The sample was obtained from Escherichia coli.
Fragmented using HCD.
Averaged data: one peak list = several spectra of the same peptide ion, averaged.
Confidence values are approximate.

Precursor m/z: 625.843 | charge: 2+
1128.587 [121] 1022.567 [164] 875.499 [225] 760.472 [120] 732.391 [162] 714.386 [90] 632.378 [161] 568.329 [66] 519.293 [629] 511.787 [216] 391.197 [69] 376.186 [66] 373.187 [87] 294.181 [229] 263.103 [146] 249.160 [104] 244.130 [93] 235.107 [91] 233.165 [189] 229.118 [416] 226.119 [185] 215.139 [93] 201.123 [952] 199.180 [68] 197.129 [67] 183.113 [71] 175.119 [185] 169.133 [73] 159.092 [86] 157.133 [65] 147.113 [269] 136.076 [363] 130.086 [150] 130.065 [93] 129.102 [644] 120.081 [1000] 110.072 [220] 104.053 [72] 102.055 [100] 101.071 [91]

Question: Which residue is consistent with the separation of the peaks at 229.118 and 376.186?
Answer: With a residue mass of 147.068, phenylalanine (F) matches the gap of 147.068.

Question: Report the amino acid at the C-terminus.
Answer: Lysine [K].

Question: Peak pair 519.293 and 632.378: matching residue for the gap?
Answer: For a gap of 113.085, the match is leucine or isoleucine (L/I), with residue mass 113.084.

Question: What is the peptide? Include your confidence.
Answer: DLFDKLPQFK (confidence 99%)

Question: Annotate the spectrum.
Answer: 147.113 (y1); 294.181 (y2); 519.293 (y4); 632.378 (y5); 760.472 (y6); 875.499 (y7); 1022.567 (y8); 511.787 (y8^2); 568.329 (y9^2); 229.118 (b2); 376.186 (b3); 732.391 (b6); 129.102 (y1-18); 130.086 (y1-17); 714.386 (b6-18); 201.123 (a2); 226.119 (internal-PQ); 235.107 (internal-FD-28); 244.130 (internal-DK); 263.103 (internal-FD); 373.187 (internal-PQF); 391.197 (internal-FDK); 101.071 (imm. Q); 120.081 (imm. F)

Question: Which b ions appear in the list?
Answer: b2, b3 and b6.

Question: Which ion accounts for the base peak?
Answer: The identity of the m/z 120.081 peak is imm. F: the immonium ion of phenylalanine.

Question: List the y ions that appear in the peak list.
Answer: y1, y2, y4, y5, y6, y7, y8 and y9.

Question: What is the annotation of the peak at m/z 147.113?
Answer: The peak at m/z 147.113 is assigned to y1, which represents the last residue (K), charge 1+.